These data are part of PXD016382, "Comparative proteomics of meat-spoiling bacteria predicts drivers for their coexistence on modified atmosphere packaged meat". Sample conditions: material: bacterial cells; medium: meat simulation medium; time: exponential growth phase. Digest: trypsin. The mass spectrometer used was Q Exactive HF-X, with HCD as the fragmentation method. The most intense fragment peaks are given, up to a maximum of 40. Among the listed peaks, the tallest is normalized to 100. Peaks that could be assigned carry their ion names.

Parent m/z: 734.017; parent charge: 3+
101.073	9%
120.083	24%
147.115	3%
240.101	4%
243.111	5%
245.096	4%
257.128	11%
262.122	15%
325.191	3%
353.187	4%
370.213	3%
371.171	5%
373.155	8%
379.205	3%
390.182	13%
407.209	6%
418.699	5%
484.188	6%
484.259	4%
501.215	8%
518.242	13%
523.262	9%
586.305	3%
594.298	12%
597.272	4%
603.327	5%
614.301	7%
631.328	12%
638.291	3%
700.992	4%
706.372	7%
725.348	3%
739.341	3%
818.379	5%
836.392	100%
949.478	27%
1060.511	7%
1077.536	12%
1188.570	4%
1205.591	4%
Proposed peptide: unassigned
Observed mass: 2199.029 Da